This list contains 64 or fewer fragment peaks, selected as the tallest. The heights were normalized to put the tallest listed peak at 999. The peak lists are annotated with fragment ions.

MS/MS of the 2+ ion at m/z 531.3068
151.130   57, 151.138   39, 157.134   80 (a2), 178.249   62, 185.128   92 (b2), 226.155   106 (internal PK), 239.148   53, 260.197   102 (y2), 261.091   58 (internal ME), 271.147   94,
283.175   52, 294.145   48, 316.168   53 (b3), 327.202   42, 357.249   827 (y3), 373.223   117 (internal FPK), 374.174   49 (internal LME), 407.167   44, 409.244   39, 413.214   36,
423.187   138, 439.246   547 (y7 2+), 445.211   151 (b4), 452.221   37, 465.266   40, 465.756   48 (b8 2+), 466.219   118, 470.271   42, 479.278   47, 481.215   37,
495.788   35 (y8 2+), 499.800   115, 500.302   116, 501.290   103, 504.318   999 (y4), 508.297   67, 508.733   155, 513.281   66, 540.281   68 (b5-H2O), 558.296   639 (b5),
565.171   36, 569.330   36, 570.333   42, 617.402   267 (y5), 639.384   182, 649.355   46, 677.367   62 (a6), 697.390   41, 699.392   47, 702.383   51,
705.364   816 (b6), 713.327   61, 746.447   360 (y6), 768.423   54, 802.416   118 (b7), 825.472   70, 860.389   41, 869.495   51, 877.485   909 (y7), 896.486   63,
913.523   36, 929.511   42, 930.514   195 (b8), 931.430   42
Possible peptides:
1. ALMELFPKL, almost certain
PTMs: none; Bond coverage: 8 of 8; From protein: Small subunit processome component 20 homolog (UTP20, O75691); Position in protein: 626-634; Protein's organism: Homo sapiens; Order not shown by the fragments: none

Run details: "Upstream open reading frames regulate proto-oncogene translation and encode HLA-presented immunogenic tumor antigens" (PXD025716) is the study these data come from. In terms of species, the sample is from Homo sapiens. Immunopeptidome study searching for HLA class I ligands derived from upstream open reading frames (uORFs) in malignant and benign tissues to find tumor-associated antigens. This deposit holds only benign CD34-enriched hematopoietic progenitor cells from five donors, each measured in 3 to 5 technical replicate injections. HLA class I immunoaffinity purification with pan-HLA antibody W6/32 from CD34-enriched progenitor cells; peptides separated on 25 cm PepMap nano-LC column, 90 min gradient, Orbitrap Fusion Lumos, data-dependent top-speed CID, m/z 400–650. No digest: the peptides were measured without adding a protease. Fragmentation: CID.